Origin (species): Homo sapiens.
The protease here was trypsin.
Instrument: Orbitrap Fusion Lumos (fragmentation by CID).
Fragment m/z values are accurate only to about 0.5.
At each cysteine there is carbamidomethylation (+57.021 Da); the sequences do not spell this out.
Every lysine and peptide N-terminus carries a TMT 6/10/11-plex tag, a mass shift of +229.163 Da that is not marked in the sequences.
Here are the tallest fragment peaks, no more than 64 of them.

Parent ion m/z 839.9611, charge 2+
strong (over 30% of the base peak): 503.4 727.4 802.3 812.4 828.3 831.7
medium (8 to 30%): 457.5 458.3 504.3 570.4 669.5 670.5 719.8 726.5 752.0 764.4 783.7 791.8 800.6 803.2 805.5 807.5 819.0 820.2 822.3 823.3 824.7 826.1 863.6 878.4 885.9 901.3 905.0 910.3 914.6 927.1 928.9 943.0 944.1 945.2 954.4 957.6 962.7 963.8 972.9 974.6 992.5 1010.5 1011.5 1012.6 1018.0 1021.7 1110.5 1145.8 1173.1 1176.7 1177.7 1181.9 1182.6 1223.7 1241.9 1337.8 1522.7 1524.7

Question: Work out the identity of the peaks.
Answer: 457.5 (b2) | 503.4 (y4) | 570.4 (b3) | 669.5 (b4) | 726.5 (b5) | 914.6 (b7) | 992.5 (y9-H2O) | 1010.5 (y9) | 1176.7 (b9) | 1177.7 (b9 isotope)

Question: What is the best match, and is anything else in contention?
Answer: LNLVGGMFDTVQR 99%

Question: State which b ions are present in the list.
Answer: b2, b3, b4, b5, b7 and b9.